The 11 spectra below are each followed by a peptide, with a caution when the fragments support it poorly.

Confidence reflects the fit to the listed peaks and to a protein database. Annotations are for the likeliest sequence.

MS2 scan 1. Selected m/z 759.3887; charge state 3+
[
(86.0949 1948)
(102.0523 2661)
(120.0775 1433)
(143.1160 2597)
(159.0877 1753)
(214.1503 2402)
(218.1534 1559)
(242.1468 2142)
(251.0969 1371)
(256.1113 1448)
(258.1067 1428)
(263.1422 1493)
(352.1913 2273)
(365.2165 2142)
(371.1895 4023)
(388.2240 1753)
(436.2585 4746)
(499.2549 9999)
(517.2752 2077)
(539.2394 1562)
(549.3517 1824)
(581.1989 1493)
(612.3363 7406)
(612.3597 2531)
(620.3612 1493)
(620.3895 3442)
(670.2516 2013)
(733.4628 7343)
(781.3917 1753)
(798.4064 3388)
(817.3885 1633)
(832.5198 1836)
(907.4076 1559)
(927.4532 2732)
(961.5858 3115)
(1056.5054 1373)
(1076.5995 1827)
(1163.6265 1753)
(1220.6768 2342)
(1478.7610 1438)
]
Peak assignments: 218.15 is y2 +AK | 365.22 is y3 +F | 436.26 is y4 +A | 733.46 is y7 +LAL | 832.52 is y8 +V | 961.59 is y9 +E | 1076.60 is y10 +D | 1163.63 is y11 +S | 1478.76 is y14 +EEG | 242.15 is b2 +[+57.0215]-LA | 371.19 is b3 +E | 499.25 is b4 +Q | 612.34 is b5 +I | 798.41 is b6 +W | 927.45 is b7 +E | 1056.51 is b8 +E | 781.39 is b6-17 | 143.12 is a1 | 258.11 is int EQ | 86.09 is Imm-L/I
Possible peptides:
1. [+57.0215]-LAEQIWEEGSDEVLALAFAK (prob. 0.75)
2. something else (prob. 0.25)

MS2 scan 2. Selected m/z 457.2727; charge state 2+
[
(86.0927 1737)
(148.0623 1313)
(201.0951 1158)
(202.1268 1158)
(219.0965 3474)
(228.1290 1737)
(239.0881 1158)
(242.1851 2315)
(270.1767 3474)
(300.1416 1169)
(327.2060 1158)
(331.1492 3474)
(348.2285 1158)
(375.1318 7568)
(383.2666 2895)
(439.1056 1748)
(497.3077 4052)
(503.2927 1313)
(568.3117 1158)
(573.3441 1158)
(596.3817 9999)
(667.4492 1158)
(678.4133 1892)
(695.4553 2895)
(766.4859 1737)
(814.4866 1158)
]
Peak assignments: 148.06 is y1 +E | 219.10 is y2 +A | 270.18 is b2 +[+57.0215]-VI | 383.27 is b3 +I | 497.31 is b4 +N | 596.38 is b5 +V | 695.46 is b6 +V | 766.49 is b7 +A | 678.41 is b6-17 | 242.19 is a2 | 667.45 is a6 | 327.21 is int INV
Possible peptides:
1. [+57.0215]-VIINVVAE (prob. 0.70)
2. something else (prob. 0.30)

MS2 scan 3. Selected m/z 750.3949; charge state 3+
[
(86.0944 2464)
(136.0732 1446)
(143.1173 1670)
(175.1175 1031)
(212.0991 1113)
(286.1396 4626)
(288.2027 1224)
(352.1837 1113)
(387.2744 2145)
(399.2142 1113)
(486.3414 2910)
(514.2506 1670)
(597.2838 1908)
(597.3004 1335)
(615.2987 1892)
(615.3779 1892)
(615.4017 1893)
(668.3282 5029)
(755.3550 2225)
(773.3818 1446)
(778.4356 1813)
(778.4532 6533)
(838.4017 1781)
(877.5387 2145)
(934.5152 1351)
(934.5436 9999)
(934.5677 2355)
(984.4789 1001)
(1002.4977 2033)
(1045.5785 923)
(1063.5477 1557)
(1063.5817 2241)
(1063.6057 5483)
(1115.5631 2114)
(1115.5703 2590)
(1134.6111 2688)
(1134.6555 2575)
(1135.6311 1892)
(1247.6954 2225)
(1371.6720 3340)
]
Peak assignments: 175.12 is y1 +R | 288.20 is y2 +L | 387.27 is y3 +V | 486.34 is y4 +V | 615.38 is y5 +E | 778.45 is y6 +Y | 934.54 is y8 +GV | 1063.58 is y9 +E | 1134.61 is y10 +A | 1247.70 is y11 +L | 286.14 is b2 +[+57.0215]-LD | 514.25 is b4 +LD | 615.30 is b5 +T | 773.38 is b7 +AS | 1115.56 is b10 +TQL | 1045.58 is y9-18 | 597.28 is b5-18 | 668.33 is b6-18 | 755.36 is b7-18 | 984.48 is b9-18 | 143.12 is a1 | 86.09 is Imm-L/I | 136.07 is Imm-Y
Possible peptides:
1. [+57.0215]-LDLDTASTQLAEGVYEVVLR (prob. 0.70)
2. something else (prob. 0.30)

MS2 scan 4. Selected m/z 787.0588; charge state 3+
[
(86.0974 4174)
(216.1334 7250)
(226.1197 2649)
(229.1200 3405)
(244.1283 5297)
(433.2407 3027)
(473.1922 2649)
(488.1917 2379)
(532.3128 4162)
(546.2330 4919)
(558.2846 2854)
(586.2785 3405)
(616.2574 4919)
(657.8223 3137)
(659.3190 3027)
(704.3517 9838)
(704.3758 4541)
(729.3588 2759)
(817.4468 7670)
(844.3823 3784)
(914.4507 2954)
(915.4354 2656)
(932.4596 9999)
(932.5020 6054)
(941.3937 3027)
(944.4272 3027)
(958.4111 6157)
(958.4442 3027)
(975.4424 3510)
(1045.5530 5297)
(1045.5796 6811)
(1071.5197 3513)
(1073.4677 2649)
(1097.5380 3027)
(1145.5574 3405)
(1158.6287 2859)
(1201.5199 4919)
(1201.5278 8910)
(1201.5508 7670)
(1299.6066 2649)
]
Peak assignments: 433.24 is y4 | 532.31 is y5 +V | 704.35 is y7 +GD | 817.45 is y8 +L | 932.46 is y9 +D | 1045.55 is y10 +L | 1158.63 is y11 +I | 244.13 is b2 +[+57.0215]-SV | 473.19 is b4 +ND | 586.28 is b5 +I | 944.43 is b8 +KDD | 1073.47 is b9 +E | 1201.53 is b10 +Q | 657.82 is b11^2+ +I | 914.45 is b16^2+ | 915.44 is y9-17 | 226.12 is b2-18 | 216.13 is a2 | 558.28 is a5 | 86.10 is Imm-L/I
Possible peptides:
1. [+57.0215]-SVNDIKDDEQILDLGDVSAQK (prob. 0.70)
2. something else (prob. 0.30)

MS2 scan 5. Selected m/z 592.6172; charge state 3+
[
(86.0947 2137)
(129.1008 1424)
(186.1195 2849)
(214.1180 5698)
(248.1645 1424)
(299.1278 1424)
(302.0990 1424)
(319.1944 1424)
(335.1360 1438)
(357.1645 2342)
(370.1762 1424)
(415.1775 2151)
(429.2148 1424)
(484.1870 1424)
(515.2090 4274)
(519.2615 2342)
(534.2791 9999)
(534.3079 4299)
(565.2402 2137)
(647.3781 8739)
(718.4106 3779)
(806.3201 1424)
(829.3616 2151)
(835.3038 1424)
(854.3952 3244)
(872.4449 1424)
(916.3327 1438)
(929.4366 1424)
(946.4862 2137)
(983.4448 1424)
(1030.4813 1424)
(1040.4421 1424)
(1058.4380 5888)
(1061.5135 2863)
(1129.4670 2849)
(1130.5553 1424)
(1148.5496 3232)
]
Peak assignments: 248.16 is y2 +TK | 319.19 is y3 +A | 534.28 is y6 +SGA | 647.38 is y7 +I | 718.41 is y8 +A | 946.49 is y11 +GGN | 1061.51 is y12 +D | 1148.55 is y13 +S | 214.12 is b2 +[+57.0215]-GV | 515.21 is b5 +GED | 1058.44 is b11 | 1129.47 is b12 +A | 129.10 is y1-18 | 872.44 is y10-17 | 1130.56 is y13-18 | 1040.44 is b11-18 | 302.10 is int GED | 415.18 is int GEDI | 86.09 is Imm-L/I
Possible peptides:
1. [+57.0215]-GVGEDISDGGNAISGAATK (prob. 0.70)
2. something else (prob. 0.30)

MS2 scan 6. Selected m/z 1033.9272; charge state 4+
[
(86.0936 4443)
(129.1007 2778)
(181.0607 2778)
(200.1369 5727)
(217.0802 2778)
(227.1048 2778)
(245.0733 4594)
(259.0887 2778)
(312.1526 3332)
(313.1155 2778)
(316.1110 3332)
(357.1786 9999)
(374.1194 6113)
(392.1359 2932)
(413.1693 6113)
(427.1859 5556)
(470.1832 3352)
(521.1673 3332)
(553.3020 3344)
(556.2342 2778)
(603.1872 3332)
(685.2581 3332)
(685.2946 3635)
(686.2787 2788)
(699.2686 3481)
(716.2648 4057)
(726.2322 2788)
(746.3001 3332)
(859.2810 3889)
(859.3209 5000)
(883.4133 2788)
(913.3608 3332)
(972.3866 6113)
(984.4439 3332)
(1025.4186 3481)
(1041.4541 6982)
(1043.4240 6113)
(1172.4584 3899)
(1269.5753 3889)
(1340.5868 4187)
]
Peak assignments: 392.14 is y3 +DEE | 521.17 is y4 +E | 357.18 is b3 +[+57.0215]-VAE | 553.30 is b5 +PV | 1041.45 is b9 | 1269.58 is b11 +LD | 1340.59 is b12 +A | 259.09 is y2-18 | 374.12 is y3-18 | 129.10 is a1 | 200.14 is a2 | 413.17 is int PEAD | 427.19 is int PVDD | 86.09 is Imm-L/I
Possible peptides:
1. [+57.0215]-VAEPVDDEELDAIDGSAAEGDDDIAPEADTDDDIAEDEE (prob. 0.35)
2. something else (prob. 0.65)

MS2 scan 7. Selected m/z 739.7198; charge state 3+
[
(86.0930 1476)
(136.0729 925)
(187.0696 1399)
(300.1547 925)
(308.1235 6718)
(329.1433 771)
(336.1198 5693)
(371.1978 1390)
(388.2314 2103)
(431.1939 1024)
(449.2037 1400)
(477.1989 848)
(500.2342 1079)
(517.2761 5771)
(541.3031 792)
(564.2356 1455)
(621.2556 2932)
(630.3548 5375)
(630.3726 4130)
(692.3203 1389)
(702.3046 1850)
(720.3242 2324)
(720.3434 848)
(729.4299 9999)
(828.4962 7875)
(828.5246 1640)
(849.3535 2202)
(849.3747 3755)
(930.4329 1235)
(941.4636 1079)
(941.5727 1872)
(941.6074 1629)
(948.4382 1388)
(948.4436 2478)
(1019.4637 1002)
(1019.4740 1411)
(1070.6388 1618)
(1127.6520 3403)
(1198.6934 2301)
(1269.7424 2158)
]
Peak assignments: 388.23 is y3 +NVR | 517.28 is y4 +E | 630.35 is y5 +L | 729.43 is y6 +V | 828.50 is y7 +V | 941.57 is y8 +L | 1070.64 is y9 +E | 1127.65 is y10 +G | 1198.69 is y11 +A | 1269.74 is y12 +A | 336.12 is b2 +[+57.0215]-DY | 449.20 is b3 +L | 564.24 is b4 +D | 621.26 is b5 +G | 720.32 is b6 +V | 849.35 is b7 +E | 948.44 is b8 +V | 1019.46 is b9 +A | 371.20 is y3-17 | 431.19 is b3-18 | 702.30 is b6-18 | 930.43 is b8-18 | 308.12 is a2 | 300.15 is int EVA | 136.07 is Imm-Y
Possible peptides:
1. [+57.0215]-DYLDGVEVAAGELVVLENVR (prob. 0.70)
2. something else (prob. 0.30)

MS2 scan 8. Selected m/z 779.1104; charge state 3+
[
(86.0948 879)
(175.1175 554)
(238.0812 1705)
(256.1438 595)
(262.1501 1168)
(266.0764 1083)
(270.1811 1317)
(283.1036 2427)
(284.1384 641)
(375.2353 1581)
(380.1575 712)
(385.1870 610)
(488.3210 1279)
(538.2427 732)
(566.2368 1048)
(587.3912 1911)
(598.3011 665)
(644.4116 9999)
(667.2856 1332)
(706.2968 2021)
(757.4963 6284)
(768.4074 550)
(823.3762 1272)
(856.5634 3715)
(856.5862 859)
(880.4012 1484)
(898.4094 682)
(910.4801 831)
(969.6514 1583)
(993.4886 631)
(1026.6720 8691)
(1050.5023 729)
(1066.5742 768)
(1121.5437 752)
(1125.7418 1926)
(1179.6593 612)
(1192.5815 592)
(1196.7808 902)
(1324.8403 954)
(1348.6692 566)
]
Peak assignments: 175.12 is y1 +R | 262.15 is y2 +S | 375.24 is y3 +L | 488.32 is y4 +L | 587.39 is y5 +V | 644.41 is y6 +G | 757.50 is y7 +L | 856.56 is y8 +V | 969.65 is y9 +L | 1026.67 is y10 +G | 1125.74 is y11 +V | 1196.78 is y12 +A | 1324.84 is y14 +GA | 898.41 is b8 | 283.10 is b2-18 | 380.16 is b3-18 | 566.24 is b4-18 | 667.29 is b5-18 | 823.38 is b7-18 | 880.40 is b8-18 | 993.49 is b9-18 | 1050.50 is b10-18 | 1121.54 is b11-18 | 1192.58 is b12-18 | 1348.67 is b14-18 | 256.14 is int PW-28 | 270.18 is int VGI | 284.14 is int PW | 385.19 is int PWT | 598.30 is int PWTGVG | 86.09 is Imm-L/I
Possible peptides:
1. E[+57.0215]NPWTGVGIGAAVGLVLGVLLSR (prob. 0.30)
2. [+57.0215]-ENPWTGVGIGAAVGLVLGVLLSR (prob. 0.25)
3. something else (prob. 0.45)
Same sequence; the site is what is uncertain.

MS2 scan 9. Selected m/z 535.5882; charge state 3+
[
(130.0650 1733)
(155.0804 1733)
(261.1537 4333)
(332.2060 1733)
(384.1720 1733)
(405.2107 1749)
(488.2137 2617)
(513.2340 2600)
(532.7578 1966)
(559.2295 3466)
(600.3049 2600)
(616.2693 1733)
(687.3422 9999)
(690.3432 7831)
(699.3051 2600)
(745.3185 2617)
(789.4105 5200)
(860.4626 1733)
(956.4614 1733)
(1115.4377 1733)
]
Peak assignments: 261.15 is y2 +NK | 690.34 is y6 | 789.41 is y7 +V | 860.46 is y8 +A | 488.21 is b5 | 616.27 is b7 +AG | 745.32 is b8 +E
Possible peptides:
1. [+57.0215]-SAASNAGEAVDNSINK (prob. 0.40)
2. something else (prob. 0.60)

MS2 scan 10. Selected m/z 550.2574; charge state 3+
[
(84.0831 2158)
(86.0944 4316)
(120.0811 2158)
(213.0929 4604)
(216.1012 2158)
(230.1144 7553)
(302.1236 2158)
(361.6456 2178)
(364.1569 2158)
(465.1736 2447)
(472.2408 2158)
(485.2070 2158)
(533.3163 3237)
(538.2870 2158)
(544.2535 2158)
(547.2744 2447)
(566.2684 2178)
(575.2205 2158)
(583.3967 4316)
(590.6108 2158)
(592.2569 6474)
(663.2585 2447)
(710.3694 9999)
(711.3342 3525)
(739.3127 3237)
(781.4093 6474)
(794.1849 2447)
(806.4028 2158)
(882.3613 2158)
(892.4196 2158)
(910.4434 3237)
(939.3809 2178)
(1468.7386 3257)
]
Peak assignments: 538.29 is y4 | 710.37 is y6 +TA | 781.41 is y7 +A | 910.44 is y8 +E | 592.26 is b5 | 739.31 is b6 +F | 939.38 is b8 +EA | 575.22 is b5-17 | 361.65 is b6-17^2+ | 544.25 is precursor-18^3+ | 120.08 is Imm-F
Possible peptides:
1. [+57.0215]-EHGPNFEATAEVYK (prob. 0.20)
2. EH[+57.0215]GPNFEATAEVYK (prob. 0.10)
3. something else (prob. 0.70)
Same sequence; the site is what is uncertain.

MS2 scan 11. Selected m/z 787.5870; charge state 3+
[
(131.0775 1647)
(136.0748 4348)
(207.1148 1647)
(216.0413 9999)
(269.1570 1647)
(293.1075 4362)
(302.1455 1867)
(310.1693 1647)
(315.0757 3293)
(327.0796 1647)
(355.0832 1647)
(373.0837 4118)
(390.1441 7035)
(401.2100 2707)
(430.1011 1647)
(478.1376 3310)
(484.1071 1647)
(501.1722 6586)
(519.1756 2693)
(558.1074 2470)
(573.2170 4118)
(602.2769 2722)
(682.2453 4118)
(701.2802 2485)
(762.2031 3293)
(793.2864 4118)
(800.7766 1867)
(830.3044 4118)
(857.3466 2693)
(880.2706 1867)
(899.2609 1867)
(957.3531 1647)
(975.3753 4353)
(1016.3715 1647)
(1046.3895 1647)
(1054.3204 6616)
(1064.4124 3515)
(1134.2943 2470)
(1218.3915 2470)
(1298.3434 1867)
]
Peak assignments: 390.14 is y2 +Y[+79.9663]K | 519.18 is y3 +E | 682.25 is y4 +Y | 1054.32 is y6 +Y[+79.9663]E | 401.21 is b4 | 830.30 is b7 +Y[+79.9663]GE | 1064.41 is b9 +YA | 501.17 is y3-18 | 793.29 is y5-18 | 975.38 is b8-18 | 1046.39 is b9-18 | 430.10 is int Y[+79.9663]GE | 478.14 is int YAY[+79.9663] | 136.07 is Imm-Y | 216.04 is Imm-Y(ph)
Possible peptides:
1. ASNKY[+79.9663]GEYAY[+79.9663]Y[+79.9663]EYEY[+79.9663]K (prob. 0.75)
2. AS[+79.9663]NKYGEYAY[+79.9663]Y[+79.9663]EYEY[+79.9663]K (prob. 0.05)
3. something else (prob. 0.20)
Same sequence; the site is what is uncertain.

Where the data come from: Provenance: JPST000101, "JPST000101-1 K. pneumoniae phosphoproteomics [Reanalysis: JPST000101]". Sample species: Klebsiella pneumoniae. Proteolytic enzyme: trypsin. The spectra were recorded on TripleTOF 5600.